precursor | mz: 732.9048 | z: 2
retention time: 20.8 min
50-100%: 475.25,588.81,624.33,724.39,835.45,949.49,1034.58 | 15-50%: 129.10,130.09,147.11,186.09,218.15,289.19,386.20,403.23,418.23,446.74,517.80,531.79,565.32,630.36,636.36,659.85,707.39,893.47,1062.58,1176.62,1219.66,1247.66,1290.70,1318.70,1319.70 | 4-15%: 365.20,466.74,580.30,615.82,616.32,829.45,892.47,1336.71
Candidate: RAHSIAAQGGINAAK [99%]
Modifications: none
Chemical formula: C61H105N23O19
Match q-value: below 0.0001
Protein match: succinate dehydrogenase (sdhA, A0A0S3UKA6)
Protein positions: 72-86
Protein's organism: Prevotella intermedia
Residues the ladder does not order: R1-H3, S4-I5
Peak annotations:
- 129.10: y1-H2O
- 130.09: y1-NH3
- 147.11: y1
- 186.09: internal-QG
- 218.15: y2
- 289.19: y3
- 365.20: b3
- 386.20: y4-NH3
- 403.23: y4
- 418.23: b8 2+
- 446.74: b9 2+
- 466.74: b10-NH3 2+
- 475.25: b10 2+
- 531.79: b11 2+
- 565.32: b5
- 580.30: b12-NH3 2+
- 588.81: b12 2+
- 615.82: b13-NH3 2+
- 616.32: b13-NH3 2+ isotope
- 624.33: b13 2+
- 630.36: y7
- 636.36: b6
- 659.85: b14 2+
- 707.39: b7
- 724.39: precursor-NH3 2+
- 829.45: y9
- 835.45: b8
- 892.47: b9
- 893.47: b9 isotope
- 949.49: b10
- 1034.58: a11
- 1062.58: b11
- 1176.62: b12
- 1219.66: a13
- 1247.66: b13
- 1290.70: y14-H2O
- 1318.70: b14
- 1319.70: b14 isotope

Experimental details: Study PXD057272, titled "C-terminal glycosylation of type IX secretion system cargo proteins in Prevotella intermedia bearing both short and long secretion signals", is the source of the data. Species of origin: Prevotella intermedia ATCC 25611 = DSM 20706. Sample conditions: strain: ATCC 25611; medium: brain-heart infusion and tryptic soy broth with hemin, vitamin K and cysteine; time: 24 h growth. The proteins underwent trypsin digestion. Data were collected on Orbitrap Fusion Lumos.